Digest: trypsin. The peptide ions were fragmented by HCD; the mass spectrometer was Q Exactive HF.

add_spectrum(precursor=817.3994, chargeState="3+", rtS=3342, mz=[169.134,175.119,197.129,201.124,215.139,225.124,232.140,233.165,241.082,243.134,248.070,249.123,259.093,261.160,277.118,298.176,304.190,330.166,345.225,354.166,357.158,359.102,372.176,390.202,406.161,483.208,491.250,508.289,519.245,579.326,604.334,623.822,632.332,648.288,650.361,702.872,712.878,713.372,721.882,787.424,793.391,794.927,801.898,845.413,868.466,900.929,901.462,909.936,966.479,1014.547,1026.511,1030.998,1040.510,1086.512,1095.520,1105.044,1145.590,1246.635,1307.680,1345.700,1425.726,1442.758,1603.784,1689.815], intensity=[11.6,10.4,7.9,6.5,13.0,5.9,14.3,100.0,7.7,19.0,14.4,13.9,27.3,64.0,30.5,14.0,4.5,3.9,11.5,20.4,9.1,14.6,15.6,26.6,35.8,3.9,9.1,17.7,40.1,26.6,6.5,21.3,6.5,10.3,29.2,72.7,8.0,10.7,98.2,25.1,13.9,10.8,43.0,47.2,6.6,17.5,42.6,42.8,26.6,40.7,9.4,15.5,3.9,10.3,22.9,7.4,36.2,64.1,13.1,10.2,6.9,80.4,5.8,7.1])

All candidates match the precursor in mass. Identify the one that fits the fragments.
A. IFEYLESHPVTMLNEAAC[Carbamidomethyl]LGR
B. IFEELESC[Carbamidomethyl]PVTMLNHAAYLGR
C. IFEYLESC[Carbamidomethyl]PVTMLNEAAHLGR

Option B, IFEELESC[Carbamidomethyl]PVTMLNHAAYLGR.

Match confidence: confident, 99%
Identified fragments:
175.119: y1
232.140: y2
345.225: y3
508.289: y4
579.326: y5
650.361: y6
787.424: y7
901.462: y8
1014.547: y9
1145.590: y10
1246.635: y11
623.822: y11^2+
1345.700: y12
1442.758: y13
721.882: y13^2+
801.898: y14^2+
1689.815: y15
845.413: y15^2+
909.936: y16^2+
966.479: y17^2+
1030.998: y18^2+
1095.520: y19^2+
261.160: b2
390.202: b3
519.245: b4
632.332: b5
1425.726: y13-17
712.878: y13-18^2+
713.372: y13-17^2+
793.391: y14-17^2+
1086.512: y19-18^2+
233.165: a2
491.250: a4
604.334: a5
169.134: int(PV-28)
197.129: int(PV)
201.124: int(VT)
215.139: int(EL-28)
225.124: int(EL-18)
241.082: int(EE-18)
243.134: int(EL)
248.070: int(SC[Carbamidomethyl])
249.123: int(FE-28)
259.093: int(EE)
277.118: int(FE)
298.176: int(PVT)
330.166: int(LES)
354.166: int(EEL-18)
357.158: int(C[Carbamidomethyl]PV)
372.176: int(EEL)
406.161: int(FEE)